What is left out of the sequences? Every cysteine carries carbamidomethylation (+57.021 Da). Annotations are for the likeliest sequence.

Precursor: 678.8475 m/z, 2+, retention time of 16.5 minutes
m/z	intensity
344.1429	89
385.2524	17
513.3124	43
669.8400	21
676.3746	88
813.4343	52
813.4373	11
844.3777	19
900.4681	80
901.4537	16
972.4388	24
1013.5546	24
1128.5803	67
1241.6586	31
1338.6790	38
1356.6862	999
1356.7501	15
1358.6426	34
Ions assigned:
385.2524 y3
513.3124 y4
676.3746 y5
813.4373 y6
900.4681 y7
1013.5546 y8
1128.5803 y9
1241.6586 y10
344.1429 b3
844.3777 b7
972.4388 b8
669.8400 prec-H2O²⁺
1356.6862 prec
Peptide matches:
1. DLDLSHYQPLR - almost certain
Modified residues: none; Chemical formula: C60H93N17O19; Precursor error: -2.1 ppm; Matched intensity: 91%; Cleavages seen: 8 of 10; Taxon: Akkermansia muciniphila; Measured neutral mass: 1355.680 Da; Residues the ladder does not order: P9-R11

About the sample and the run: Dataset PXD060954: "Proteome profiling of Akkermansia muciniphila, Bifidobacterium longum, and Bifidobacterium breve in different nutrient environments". The sample was sourced from Akkermansia muciniphila ATCC BAA-835. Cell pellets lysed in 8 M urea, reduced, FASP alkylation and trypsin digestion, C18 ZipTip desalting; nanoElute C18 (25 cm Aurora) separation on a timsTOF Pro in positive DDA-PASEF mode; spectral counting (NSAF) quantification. Conditions of this sample: strain: ATCC BAA-835; treatment: monoculture; medium: BHI base medium; material: cell pellet; time: 24 h. Digestion enzyme: trypsin. MS/MS acquired on timsTOF Pro.